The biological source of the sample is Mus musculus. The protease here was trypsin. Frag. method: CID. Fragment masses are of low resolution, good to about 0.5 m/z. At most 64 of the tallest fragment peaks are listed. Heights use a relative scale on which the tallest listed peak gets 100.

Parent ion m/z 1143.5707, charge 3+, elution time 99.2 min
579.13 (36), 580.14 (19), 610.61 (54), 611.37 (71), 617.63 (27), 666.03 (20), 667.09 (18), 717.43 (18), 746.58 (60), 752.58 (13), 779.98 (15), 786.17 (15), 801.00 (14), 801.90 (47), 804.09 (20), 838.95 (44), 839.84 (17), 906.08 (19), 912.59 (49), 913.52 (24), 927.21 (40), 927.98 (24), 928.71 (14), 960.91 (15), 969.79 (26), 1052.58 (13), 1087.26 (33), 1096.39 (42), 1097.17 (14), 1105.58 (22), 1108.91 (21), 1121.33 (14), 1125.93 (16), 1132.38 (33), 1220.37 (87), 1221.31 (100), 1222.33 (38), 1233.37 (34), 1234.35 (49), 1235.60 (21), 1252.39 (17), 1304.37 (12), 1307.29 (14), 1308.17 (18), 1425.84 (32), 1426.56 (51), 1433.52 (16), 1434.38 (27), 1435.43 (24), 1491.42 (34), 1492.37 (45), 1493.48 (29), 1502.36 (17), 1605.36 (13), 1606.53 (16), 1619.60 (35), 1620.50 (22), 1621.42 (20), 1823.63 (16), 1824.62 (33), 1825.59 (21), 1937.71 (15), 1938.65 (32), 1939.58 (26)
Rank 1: [TMT6plex]-GGTSPYNTLIAESVGFNPSSPPVFNSPGSYR
ID confidence: 0.90
Next best: none
Monoisotopic mass: 3427.6887 Da | Share of listed intensity explained: 35% | Bond coverage: 13 of 30 | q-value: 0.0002 | Taxon: Mus musculus | Observed mass: 3427.690 Da | Stretches of unproven order: G1-T3, S4-I10, S13-V14, P18-S19, P21-V23, F24-N25, P27-R31
Fragment ions: 579.13 = y5, 666.03 = y6, 927.21 = y8, 1220.37 = y11, 610.61 = y11²⁺, 1307.29 = y12, 1491.42 = y14, 1492.37 = y28²⁺, 1233.37 = b10, 1304.37 = b11, 1433.52 = b12, 1619.60 = b14, 838.95 = b15²⁺, 1823.63 = b16, 912.59 = b16²⁺, 1937.71 = b17, 969.79 = b17²⁺, 1425.84 = b26²⁺, 1052.58 = b19-H2O²⁺, 1620.50 = b14+i